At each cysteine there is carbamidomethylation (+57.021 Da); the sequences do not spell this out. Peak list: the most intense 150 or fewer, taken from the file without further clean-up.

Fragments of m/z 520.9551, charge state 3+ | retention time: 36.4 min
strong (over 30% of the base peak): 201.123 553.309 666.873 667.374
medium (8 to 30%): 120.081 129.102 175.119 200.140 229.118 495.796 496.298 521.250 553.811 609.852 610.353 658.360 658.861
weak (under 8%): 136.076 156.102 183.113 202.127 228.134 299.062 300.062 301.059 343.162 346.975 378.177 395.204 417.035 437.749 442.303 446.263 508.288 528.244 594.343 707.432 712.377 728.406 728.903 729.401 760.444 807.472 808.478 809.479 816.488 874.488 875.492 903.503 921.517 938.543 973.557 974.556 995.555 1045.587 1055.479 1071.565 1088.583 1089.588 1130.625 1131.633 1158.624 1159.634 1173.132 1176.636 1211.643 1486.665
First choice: DINLDVNRILGYR [99%]
Calculated mass: 1559.8420 Da
Precursor mass error: +0.9 ppm
Matched intensity: 79%
Bonds covered: 8 of 12
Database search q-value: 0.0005
Protein: Valine--tRNA ligase (VARS1, P26640)
Species: Homo sapiens
Measured neutral mass: 1559.843 Da
Assignments:
175.119 y(1) +R
395.204 y(3) +GY
508.288 y(4) +L
446.263 y(7)^2+ +NRI
495.796 y(8)^2+ +V
553.309 y(9)^2+ +D
609.852 y(10)^2+ +L
666.873 y(11)^2+ +N
229.118 b(2) +DI
343.162 b(3) +N
378.177 y(3)-NH3
760.444 y(6)-NH3
874.488 y(7)-NH3
437.749 y(7)-NH3^2+
973.557 y(8)-NH3
1088.583 y(9)-NH3
658.360 y(11)-NH3^2+
201.123 a(2)
200.140 int IN-CO
228.134 int IN
136.076 imm. Y
202.127 a(2) isotope
496.298 y(8)^2+ isotope
553.811 y(9)^2+ isotope
610.353 y(10)^2+ isotope
658.861 y(11)-NH3^2+ isotope
667.374 y(11)^2+ isotope
875.492 y(7)-NH3 isotope
974.556 y(8)-NH3 isotope
1089.588 y(9)-NH3 isotope

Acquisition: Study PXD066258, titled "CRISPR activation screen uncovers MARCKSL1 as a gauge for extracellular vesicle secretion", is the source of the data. This sample is of Homo sapiens origin. Cleaved with trypsin. Method used for fragmentation: HCD.